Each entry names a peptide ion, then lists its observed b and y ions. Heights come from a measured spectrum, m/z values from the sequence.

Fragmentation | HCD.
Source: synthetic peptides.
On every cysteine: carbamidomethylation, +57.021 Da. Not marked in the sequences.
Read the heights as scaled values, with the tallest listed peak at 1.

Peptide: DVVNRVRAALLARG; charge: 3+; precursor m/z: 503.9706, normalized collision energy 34
[
pic 215.103 intensité 0.304 b2+
pic 414.264 intensité 0.091 y8++
pic 420.246 intensité 0.131 b7++
pic 529.346 intensité 0.102 y5+
pic 547.825 intensité 0.125 b10++
pic 600.383 intensité 0.105 y6+
pic 604.367 intensité 0.194 b11++
pic 639.886 intensité 1.000 b12++
pic 648.405 intensité 0.167 y12++
pic 671.420 intensité 0.146 y7+
]

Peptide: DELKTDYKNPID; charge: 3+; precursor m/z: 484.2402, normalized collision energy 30
[
pic 134.045 intensité 0.656 y1+
pic 245.077 intensité 1.000 b2+
pic 247.129 intensité 0.041 y2+
pic 344.182 intensité 0.088 y3+
pic 351.669 intensité 0.027 b6++
pic 358.161 intensité 0.110 b3+
pic 486.256 intensité 0.071 b4+
pic 497.248 intensité 0.248 b8++
pic 547.280 intensité 0.064 y9++
pic 554.269 intensité 0.647 b9++
pic 586.320 intensité 0.086 y5+
pic 587.304 intensité 0.049 b5+
pic 602.796 intensité 0.766 b10++
pic 603.822 intensité 0.235 y10++
pic 659.338 intensité 0.069 b11++
pic 702.330 intensité 0.367 b6+
pic 865.394 intensité 0.152 b7+
pic 965.457 intensité 0.067 y8+
pic 993.489 intensité 0.258 b8+
pic 1107.532 intensité 0.039 b9+
]

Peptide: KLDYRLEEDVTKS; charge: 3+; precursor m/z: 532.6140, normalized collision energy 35
[
pic 106.050 intensité 0.223 y1+
pic 234.145 intensité 0.585 y2+
pic 242.186 intensité 0.102 b2+
pic 335.193 intensité 0.159 y3+
pic 338.692 intensité 0.027 b5++
pic 357.213 intensité 0.170 b3+
pic 434.261 intensité 0.079 y4+
pic 459.756 intensité 0.043 b7++
pic 520.277 intensité 0.012 b4+
pic 524.277 intensité 0.115 b8++
pic 549.288 intensité 0.039 y5+
pic 581.791 intensité 1.000 b9++
pic 620.314 intensité 0.255 y10++
pic 631.325 intensité 0.255 b10++
pic 676.378 intensité 0.030 b5+
pic 677.828 intensité 0.244 y11++
pic 678.330 intensité 0.148 y6+
pic 681.849 intensité 0.150 b11++
pic 734.370 intensité 0.250 y12++
pic 807.373 intensité 0.077 y7+
pic 918.504 intensité 0.015 b7+
pic 920.457 intensité 0.020 y8+
pic 1047.547 intensité 0.017 b8+
pic 1162.574 intensité 0.137 b9+
pic 1261.642 intensité 0.035 b10+
]

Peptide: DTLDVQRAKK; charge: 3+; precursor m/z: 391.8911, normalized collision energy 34
[
pic 147.113 intensité 0.622 y1+
pic 217.082 intensité 0.274 b2+
pic 275.208 intensité 0.081 y2+
pic 330.166 intensité 0.054 b3+
pic 346.245 intensité 0.044 y3+
pic 365.240 intensité 0.523 y6++
pic 422.754 intensité 1.000 y7++
pic 479.296 intensité 0.724 y8++
pic 502.346 intensité 0.138 y4+
pic 529.819 intensité 0.228 y9++
pic 630.405 intensité 0.538 y5+
pic 729.473 intensité 0.367 y6+
pic 844.500 intensité 0.584 y7+
]

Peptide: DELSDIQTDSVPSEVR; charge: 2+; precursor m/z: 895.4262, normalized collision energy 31
[
pic 175.119 intensité 0.153 y1+
pic 245.077 intensité 0.507 b2+
pic 274.187 intensité 0.095 y2+
pic 358.161 intensité 0.227 b3+
pic 445.193 intensité 0.074 b4+
pic 560.220 intensité 0.201 b5+
pic 587.315 intensité 1.000 y5+
pic 673.304 intensité 0.074 b6+
pic 686.383 intensité 0.107 y6+
pic 773.415 intensité 0.200 y7+
pic 801.362 intensité 0.066 b7+
pic 888.442 intensité 0.215 y8+
pic 989.490 intensité 0.366 y9+
pic 1117.548 intensité 0.429 y10+
pic 1230.632 intensité 0.126 y11+
pic 1345.659 intensité 0.099 y12+
pic 1432.691 intensité 0.136 y13+
]

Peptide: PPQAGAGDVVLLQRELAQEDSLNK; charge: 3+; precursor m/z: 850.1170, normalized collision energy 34
[
pic 147.113 intensité 0.457 y1+
pic 195.113 intensité 0.130 b2+
pic 261.156 intensité 1.000 y2+
pic 323.171 intensité 0.370 b3+
pic 374.240 intensité 0.149 y3+
pic 394.208 intensité 0.220 b4+
pic 461.272 intensité 0.467 y4+
pic 522.267 intensité 0.122 b6+
pic 576.299 intensité 0.155 y5+
pic 694.315 intensité 0.317 b8+
pic 701.894 intensité 0.091 b14++
pic 705.341 intensité 0.117 y6+
pic 766.415 intensité 0.151 b15++
pic 793.384 intensité 0.227 b9+
pic 822.957 intensité 0.222 b16++
pic 833.400 intensité 0.190 y7+
pic 858.476 intensité 0.306 b17++
pic 892.452 intensité 0.353 b10+
pic 904.437 intensité 0.155 y8+
pic 922.505 intensité 0.223 b18++
pic 928.018 intensité 0.225 y16++
pic 985.531 intensité 0.112 y17++
pic 987.026 intensité 0.136 b19++
pic 1005.536 intensité 0.139 b11+
pic 1014.042 intensité 0.123 y18++
pic 1017.521 intensité 0.126 y9+
pic 1044.540 intensité 0.668 b20++
pic 1078.071 intensité 0.243 y20++
pic 1088.056 intensité 0.221 b21++
pic 1113.590 intensité 0.379 y21++
pic 1144.598 intensité 0.126 b22++
pic 1177.619 intensité 0.145 y22++
pic 1201.619 intensité 0.136 b23++
]

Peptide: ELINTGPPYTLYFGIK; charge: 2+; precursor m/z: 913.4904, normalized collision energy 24
[
pic 147.113 intensité 0.083 y1+
pic 243.134 intensité 0.647 b2+
pic 260.197 intensité 0.026 y2+
pic 317.218 intensité 0.157 y3+
pic 356.218 intensité 0.190 b3+
pic 464.287 intensité 0.151 y4+
pic 470.261 intensité 0.129 b4+
pic 551.303 intensité 0.004 y9++
pic 571.309 intensité 0.217 b5+
pic 599.829 intensité 0.390 y10++
pic 627.350 intensité 0.174 y5+
pic 628.330 intensité 0.184 b6+
pic 628.340 intensité 0.184 y11++
pic 678.864 intensité 0.043 y12++
pic 725.383 intensité 0.011 b7+
pic 735.885 intensité 0.092 y13++
pic 740.434 intensité 0.065 y6+
pic 792.427 intensité 0.112 y14++
pic 822.436 intensité 0.004 b8+
pic 841.482 intensité 0.105 y7+
pic 848.969 intensité 0.005 y15++
pic 985.499 intensité 0.007 b9+
pic 1004.545 intensité 0.027 y8+
pic 1086.547 intensité 0.005 b10+
pic 1101.598 intensité 0.148 y9+
pic 1198.651 intensité 1.000 y10+
pic 1199.631 intensité 0.770 b11+
pic 1255.672 intensité 0.822 y11+
pic 1356.720 intensité 0.275 y12+
pic 1362.694 intensité 0.006 b12+
pic 1470.763 intensité 0.267 y13+
pic 1509.762 intensité 0.008 b13+
pic 1566.784 intensité 0.011 b14+
pic 1583.847 intensité 0.024 y14+
]

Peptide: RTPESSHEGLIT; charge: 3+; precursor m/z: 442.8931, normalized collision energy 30
[
pic 120.066 intensité 0.291 y1+
pic 233.150 intensité 0.014 y2+
pic 242.629 intensité 0.002 b4++
pic 258.156 intensité 0.010 b2+
pic 398.191 intensité 0.084 b7++
pic 462.712 intensité 0.202 b8++
pic 484.251 intensité 0.017 b4+
pic 491.223 intensité 1.000 b9++
pic 547.765 intensité 0.293 b10++
pic 571.283 intensité 0.010 b5+
pic 604.307 intensité 0.019 b11++
pic 658.315 intensité 0.038 b6+
pic 795.374 intensité 0.022 b7+
pic 924.417 intensité 0.003 b8+
pic 981.438 intensité 0.012 b9+
pic 1094.522 intensité 0.009 b10+
]

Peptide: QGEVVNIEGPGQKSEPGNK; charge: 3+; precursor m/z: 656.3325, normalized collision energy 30
[
pic 147.113 intensité 0.097 y1+
pic 186.087 intensité 0.100 b2+
pic 261.156 intensité 0.038 y2+
pic 315.130 intensité 0.185 b3+
pic 318.177 intensité 0.028 y3+
pic 380.203 intensité 0.023 y7++
pic 414.198 intensité 0.073 b4+
pic 415.230 intensité 0.561 y4+
pic 513.267 intensité 0.027 b5+
pic 521.270 intensité 0.161 y10++
pic 544.273 intensité 0.035 y5+
pic 549.781 intensité 0.478 y11++
pic 614.302 intensité 0.376 y12++
pic 627.310 intensité 0.034 b6+
pic 631.305 intensité 0.116 y6+
pic 670.844 intensité 0.287 y13++
pic 727.865 intensité 1.000 y14++
pic 759.400 intensité 0.087 y7+
pic 777.400 intensité 0.737 y15++
pic 826.934 intensité 0.206 y16++
pic 891.455 intensité 0.094 y17++
pic 910.942 intensité 0.029 b18++
pic 919.966 intensité 0.077 y18++
pic 926.458 intensité 0.030 b9+
pic 944.480 intensité 0.042 y9+
pic 1023.511 intensité 0.025 b10+
pic 1041.532 intensité 0.119 y10+
pic 1098.554 intensité 0.202 y11+
pic 1227.596 intensité 0.106 y12+
pic 1340.680 intensité 0.030 y13+
]

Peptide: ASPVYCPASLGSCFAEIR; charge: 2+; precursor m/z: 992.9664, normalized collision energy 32
[
pic 159.076 intensité 0.006 b2+
pic 175.119 intensité 0.048 y1+
pic 256.129 intensité 0.065 b3+
pic 288.203 intensité 0.062 y2+
pic 355.198 intensité 0.096 b4+
pic 417.246 intensité 0.011 y3+
pic 488.283 intensité 0.010 y4+
pic 518.261 intensité 0.065 b5+
pic 635.351 intensité 0.012 y5+
pic 654.324 intensité 0.084 y12++
pic 678.292 intensité 0.049 b6+
pic 734.340 intensité 0.046 y13++
pic 795.382 intensité 0.028 y6+
pic 882.414 intensité 0.051 y7+
pic 913.932 intensité 0.054 y16++
pic 939.435 intensité 0.249 y8+
pic 1052.519 intensité 0.096 y9+
pic 1139.551 intensité 0.148 y10+
pic 1210.589 intensité 0.063 y11+
pic 1307.641 intensité 1.000 y12+
pic 1467.672 intensité 0.320 y13+
pic 1630.735 intensité 0.212 y14+
pic 1729.804 intensité 0.012 y15+
]

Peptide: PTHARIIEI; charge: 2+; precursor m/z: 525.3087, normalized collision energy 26
[
pic 132.102 intensité 0.160 y1+
pic 199.108 intensité 0.091 b2+
pic 261.145 intensité 0.049 y2+
pic 336.167 intensité 0.036 b3+
pic 338.698 intensité 0.071 b6++
pic 395.240 intensité 0.221 b7++
pic 426.259 intensité 0.667 y7++
pic 459.761 intensité 1.000 b8++
pic 476.782 intensité 0.195 y8++
pic 643.414 intensité 0.061 y5+
pic 676.389 intensité 0.074 b6+
pic 714.451 intensité 0.208 y6+
pic 789.473 intensité 0.216 b7+
pic 851.510 intensité 0.266 y7+
pic 918.516 intensité 0.272 b8+
pic 952.557 intensité 0.109 y8+
]

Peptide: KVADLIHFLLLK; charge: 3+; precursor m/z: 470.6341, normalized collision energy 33
[
pic 147.113 intensité 1.000 y1+
pic 228.171 intensité 0.064 b2+
pic 260.197 intensité 0.488 y2+
pic 373.281 intensité 0.194 y3+
pic 385.750 intensité 0.734 y6++
pic 389.235 intensité 0.637 b7++
pic 414.235 intensité 0.167 b4+
pic 442.292 intensité 0.098 y7++
pic 462.769 intensité 0.734 b8++
pic 486.365 intensité 0.268 y4+
pic 498.834 intensité 0.211 y8++
pic 519.311 intensité 0.464 b9++
pic 527.319 intensité 0.275 b5+
pic 556.347 intensité 0.193 y9++
pic 575.853 intensité 0.183 b10++
pic 591.866 intensité 0.751 y10++
pic 632.395 intensité 0.059 b11++
pic 633.433 intensité 0.710 y5+
pic 640.403 intensité 0.277 b6+
pic 641.400 intensité 0.590 y11++
pic 770.492 intensité 0.992 y6+
pic 777.462 intensité 0.161 b7+
pic 883.576 intensité 0.232 y7+
pic 924.530 intensité 0.171 b8+
pic 996.660 intensité 0.062 y8+
pic 1037.614 intensité 0.115 b9+
pic 1111.687 intensité 0.119 y9+
pic 1150.698 intensité 0.050 b10+
]